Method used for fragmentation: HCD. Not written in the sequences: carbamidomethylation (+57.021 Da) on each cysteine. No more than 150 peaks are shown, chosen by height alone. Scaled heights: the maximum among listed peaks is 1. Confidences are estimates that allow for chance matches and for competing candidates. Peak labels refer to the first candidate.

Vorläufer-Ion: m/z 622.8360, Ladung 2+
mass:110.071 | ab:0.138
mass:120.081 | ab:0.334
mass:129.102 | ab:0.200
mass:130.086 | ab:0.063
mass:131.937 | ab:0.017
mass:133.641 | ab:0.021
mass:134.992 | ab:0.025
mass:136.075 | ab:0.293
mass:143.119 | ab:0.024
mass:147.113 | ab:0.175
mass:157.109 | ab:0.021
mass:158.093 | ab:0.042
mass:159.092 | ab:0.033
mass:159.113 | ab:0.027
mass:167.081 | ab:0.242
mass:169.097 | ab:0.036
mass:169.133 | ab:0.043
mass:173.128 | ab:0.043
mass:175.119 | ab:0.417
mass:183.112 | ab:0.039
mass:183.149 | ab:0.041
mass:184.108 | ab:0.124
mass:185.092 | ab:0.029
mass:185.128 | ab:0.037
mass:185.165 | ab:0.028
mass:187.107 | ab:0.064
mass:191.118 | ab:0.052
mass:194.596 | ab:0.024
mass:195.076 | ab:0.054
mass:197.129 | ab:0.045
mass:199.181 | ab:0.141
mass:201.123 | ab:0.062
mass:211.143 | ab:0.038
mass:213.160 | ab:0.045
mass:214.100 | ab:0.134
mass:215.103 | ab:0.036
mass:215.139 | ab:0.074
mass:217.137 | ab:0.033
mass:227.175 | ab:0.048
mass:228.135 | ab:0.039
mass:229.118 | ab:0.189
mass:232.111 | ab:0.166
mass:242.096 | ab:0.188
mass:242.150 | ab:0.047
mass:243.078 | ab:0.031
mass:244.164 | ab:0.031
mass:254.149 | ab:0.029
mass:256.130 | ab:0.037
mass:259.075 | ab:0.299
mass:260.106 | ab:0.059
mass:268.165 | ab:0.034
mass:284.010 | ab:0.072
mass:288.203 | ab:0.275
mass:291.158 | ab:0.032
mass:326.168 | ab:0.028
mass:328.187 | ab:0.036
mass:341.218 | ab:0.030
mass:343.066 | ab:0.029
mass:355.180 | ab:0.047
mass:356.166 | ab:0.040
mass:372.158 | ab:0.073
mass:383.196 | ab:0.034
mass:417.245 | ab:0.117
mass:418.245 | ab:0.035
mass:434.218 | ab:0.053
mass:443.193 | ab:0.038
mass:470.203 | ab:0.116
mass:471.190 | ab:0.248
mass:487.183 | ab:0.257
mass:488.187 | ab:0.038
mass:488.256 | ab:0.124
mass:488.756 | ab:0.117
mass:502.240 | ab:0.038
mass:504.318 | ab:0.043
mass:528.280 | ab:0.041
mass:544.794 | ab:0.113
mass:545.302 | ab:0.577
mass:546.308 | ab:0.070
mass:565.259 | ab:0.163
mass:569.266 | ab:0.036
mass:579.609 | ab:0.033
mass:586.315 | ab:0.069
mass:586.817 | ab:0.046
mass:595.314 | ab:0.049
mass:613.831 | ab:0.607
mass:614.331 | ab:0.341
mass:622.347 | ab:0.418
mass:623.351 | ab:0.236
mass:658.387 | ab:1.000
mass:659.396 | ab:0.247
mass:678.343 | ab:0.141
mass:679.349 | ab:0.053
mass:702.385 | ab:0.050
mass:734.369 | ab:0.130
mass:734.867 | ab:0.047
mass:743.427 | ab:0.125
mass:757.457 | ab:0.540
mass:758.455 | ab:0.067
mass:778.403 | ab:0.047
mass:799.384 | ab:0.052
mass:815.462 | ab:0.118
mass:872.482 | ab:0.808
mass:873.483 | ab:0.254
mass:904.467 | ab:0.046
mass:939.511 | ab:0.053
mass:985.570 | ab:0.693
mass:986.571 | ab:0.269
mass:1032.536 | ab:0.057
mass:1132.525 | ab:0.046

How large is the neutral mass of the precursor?
First m/z − 1.00728, then × 2: 1243.657 Da.

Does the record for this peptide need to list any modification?
No, nothing to report.

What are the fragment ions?
175.119 y1 +R; 288.203 y2 +L; 417.245 y3 +E; 545.302 y4 +Q; 658.387 y5 +L; 757.457 y6 +V; 872.482 y7 +D; 985.570 y8 +L; 260.106 b2 +QM; 157.109 y1-H2O; 158.093 y1-NH3; 528.280 y4-NH3; 242.096 b2-H2O; 243.078 b2-NH3; 355.180 b3-H2O; 356.166 b3-NH3; 470.203 b4-H2O; 471.190 b4-NH3; 232.111 a2; 613.831 precursor-H2O²⁺; 185.165 int. VL-CO; 187.107 int. DV-CO; 201.123 int. LD-CO; 213.160 int. VL; 215.103 int. DV; 229.118 int. LD; 242.150 int. LQ; 328.187 int. LDV; 341.218 int. VLQ; 418.245 y3 isotope; 546.308 y4 isotope; 614.331 precursor-H2O²⁺ isotope; 659.396 y5 isotope; 758.455 y6 isotope; 873.483 y7 isotope; 986.571 y8 isotope

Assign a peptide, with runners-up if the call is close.
QMLDVLQELR (0.99)

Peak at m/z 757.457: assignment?
Ion: y6. m/z: 757.457. Corresponds to the last 6 residues (VLQELR), charge 1+.